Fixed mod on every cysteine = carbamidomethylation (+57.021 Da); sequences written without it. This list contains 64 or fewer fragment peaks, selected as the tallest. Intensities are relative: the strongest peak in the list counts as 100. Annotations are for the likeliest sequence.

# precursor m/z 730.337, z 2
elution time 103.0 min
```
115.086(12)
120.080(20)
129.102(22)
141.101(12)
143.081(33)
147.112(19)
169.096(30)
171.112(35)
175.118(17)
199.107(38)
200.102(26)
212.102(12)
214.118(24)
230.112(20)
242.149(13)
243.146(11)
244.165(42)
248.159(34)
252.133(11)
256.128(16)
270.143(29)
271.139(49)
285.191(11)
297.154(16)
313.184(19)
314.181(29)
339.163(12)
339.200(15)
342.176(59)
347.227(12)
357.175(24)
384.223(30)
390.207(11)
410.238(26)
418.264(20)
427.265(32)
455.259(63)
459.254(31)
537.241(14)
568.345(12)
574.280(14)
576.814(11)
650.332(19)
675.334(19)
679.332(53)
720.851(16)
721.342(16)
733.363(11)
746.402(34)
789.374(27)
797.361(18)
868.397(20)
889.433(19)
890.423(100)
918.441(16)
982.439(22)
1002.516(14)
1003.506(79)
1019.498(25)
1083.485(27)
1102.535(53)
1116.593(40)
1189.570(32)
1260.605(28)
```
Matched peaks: y1 +R at 175.12, y3 +QS at 390.21, y4 +M(+15.99) at 537.24, y5 +L at 650.33, y6 +M(+15.99) at 797.36, y7 +A at 868.40, y8 +N at 982.44, y9 +T at 1083.49, b3 +GAT at 230.11, y6-CH4SO at 733.36, y8-CH4SO at 918.44, b3-H2O at 212.10, immonium F at 120.08
Candidates, best first:
#1 GATFTNAM(+15.99)LM(+15.99)QSR 90%
Bond coverage: 9 of 12 | Neutral mass: 1458.659 Da

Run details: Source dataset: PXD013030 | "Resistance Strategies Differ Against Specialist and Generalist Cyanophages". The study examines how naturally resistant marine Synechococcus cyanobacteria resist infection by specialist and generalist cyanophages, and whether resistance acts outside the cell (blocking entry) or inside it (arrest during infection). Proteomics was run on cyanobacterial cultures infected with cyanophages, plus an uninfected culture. Sample details: organism: Synechococcus; treatment: cyanophage infection. Digestion of the proteins employed trypsin. Instrument: Q Exactive, HCD.